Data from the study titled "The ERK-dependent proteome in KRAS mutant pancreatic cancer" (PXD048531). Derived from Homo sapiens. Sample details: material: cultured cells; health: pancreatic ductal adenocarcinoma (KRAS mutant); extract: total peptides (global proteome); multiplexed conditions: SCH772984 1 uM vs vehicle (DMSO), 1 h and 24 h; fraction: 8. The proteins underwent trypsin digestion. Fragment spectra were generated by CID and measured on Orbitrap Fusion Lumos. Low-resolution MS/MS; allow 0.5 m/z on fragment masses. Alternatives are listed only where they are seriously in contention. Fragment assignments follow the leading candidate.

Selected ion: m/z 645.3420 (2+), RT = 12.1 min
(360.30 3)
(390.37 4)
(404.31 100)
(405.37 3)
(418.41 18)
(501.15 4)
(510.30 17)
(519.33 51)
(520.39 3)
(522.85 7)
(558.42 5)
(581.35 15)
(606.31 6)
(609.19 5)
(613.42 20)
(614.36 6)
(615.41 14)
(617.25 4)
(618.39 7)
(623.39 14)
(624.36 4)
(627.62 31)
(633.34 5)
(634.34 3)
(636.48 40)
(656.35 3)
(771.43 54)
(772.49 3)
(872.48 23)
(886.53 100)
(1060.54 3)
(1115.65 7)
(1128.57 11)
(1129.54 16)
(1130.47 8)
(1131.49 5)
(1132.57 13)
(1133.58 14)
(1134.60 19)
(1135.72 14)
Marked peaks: 404.31 y4+; 519.33 y5+; 771.43 y7+; 872.48 y8+; 418.41 b1+; 656.35 b3+; 886.53 b5+; 522.85 b7++; 1115.65 b8+; 558.42 b8++; 617.25 y6-NH3+; 390.37 a1+; 636.48 precursor-H2O++; 405.37 y4+ isotope; 520.39 y5+ isotope; 772.49 y7+ isotope
Peptide: [TMTpro]-LTHDDTGAR [99%]
Modified residues: a TMTpro tag on the N-terminus
Calculated mass: 1288.6696 Da
Precursor error: -0.1 ppm
Intensity explained: 62%
From protein: Presequence protease, mitochondrial (PITRM1, Q5JRX3)
Residues: 67-75
Species: Homo sapiens
Residues whose order the peaks leave open: T6-G7